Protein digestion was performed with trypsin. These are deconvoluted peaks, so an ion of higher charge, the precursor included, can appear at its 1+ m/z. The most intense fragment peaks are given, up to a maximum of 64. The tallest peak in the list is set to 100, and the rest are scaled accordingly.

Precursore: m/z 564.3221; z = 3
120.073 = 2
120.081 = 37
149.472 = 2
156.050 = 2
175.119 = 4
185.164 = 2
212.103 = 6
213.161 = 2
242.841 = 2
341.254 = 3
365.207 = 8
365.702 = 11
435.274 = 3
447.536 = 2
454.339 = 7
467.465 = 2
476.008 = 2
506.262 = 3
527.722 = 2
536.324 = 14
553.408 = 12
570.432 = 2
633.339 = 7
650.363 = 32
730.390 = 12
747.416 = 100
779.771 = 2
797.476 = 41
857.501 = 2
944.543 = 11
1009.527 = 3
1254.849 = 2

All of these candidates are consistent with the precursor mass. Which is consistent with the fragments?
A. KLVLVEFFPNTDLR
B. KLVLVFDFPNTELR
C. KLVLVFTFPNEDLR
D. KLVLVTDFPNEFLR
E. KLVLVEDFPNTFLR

E fits best. Ion types: b and y; matched: 5 for A, 4 for B, 4 for C, 5 for D and 10 for E.

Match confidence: near certain
Fragment ions:
F immonium 120.081
y1 175.119
internal-LV-28 185.164
internal-PN 212.103
internal-LV 213.161
b3 341.254
y6-18^2 365.207
y6-17^2 365.702
y3 435.274
b4 454.339
y4 536.324
b5 553.408
y5-17 633.339
y5 650.363
y6-17 730.390
y6 747.416
b7 797.476
b8 944.543